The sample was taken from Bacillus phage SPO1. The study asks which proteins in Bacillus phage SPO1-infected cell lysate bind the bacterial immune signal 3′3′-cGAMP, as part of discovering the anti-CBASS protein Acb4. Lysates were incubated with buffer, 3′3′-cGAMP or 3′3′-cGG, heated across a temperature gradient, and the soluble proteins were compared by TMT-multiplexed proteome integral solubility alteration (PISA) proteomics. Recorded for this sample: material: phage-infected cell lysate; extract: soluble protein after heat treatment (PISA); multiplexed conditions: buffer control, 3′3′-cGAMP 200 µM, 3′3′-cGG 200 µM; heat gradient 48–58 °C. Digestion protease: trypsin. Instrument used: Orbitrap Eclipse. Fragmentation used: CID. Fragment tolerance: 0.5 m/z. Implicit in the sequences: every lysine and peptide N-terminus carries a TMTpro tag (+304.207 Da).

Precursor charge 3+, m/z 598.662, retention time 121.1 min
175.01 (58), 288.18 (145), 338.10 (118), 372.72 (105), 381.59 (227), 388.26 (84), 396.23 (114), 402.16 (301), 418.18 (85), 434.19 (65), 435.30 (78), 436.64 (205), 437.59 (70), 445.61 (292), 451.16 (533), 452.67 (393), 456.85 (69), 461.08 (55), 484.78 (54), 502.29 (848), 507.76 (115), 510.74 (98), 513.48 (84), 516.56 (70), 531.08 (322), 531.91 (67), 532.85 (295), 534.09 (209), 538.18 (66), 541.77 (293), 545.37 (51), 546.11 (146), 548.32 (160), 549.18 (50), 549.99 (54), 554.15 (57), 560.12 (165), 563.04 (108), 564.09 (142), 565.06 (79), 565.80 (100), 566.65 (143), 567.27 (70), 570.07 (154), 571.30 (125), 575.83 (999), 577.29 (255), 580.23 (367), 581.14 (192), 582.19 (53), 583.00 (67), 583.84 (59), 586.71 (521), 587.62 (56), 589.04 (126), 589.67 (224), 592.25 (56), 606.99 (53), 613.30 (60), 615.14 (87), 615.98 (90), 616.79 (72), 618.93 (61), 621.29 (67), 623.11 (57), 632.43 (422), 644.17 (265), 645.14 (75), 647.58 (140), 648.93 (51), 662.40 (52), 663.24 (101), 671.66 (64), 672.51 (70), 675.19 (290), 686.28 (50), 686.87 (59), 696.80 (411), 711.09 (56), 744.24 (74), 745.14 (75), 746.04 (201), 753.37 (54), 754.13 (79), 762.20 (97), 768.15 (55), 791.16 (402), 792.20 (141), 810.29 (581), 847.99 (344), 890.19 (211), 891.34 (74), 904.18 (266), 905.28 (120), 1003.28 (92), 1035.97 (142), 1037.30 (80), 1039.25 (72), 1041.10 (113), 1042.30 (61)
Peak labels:
175.01  y_1+
288.18  y_2+
402.16  y_3+
531.08  y_4+
644.17  y_5+
791.16  y_6+
396.23  y_6++
904.18  y_7+
452.67  y_7++
516.56  y_8++
560.12  y_9++
418.18  b_1+
546.11  b_2+
675.19  b_3+
762.20  b_4+
890.19  b_5+
1003.28  b_6+
502.29  b_6++
575.83  b_7++
632.43  b_8++
696.80  b_9++
810.29  b_11++
744.24  b_4-H2O+
566.65  b_7-H2O++
531.91  y_4+ 13C
645.14  y_5+ 13C
792.20  y_6+ 13C
891.34  b_5+ 13C
905.28  y_7+ 13C
Potential peptides:
- LQESQLM[+15.9949]LENLR, probability 99%
Modifications: oxidation on M7
Chemical formula: C70[13C]7H133N19[15N]2O25S
Matched intensity: 46%
Cleavages seen: 11 of 11
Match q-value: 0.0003
Measured neutral mass: 1792.964 Da
Order not shown by the fragments: none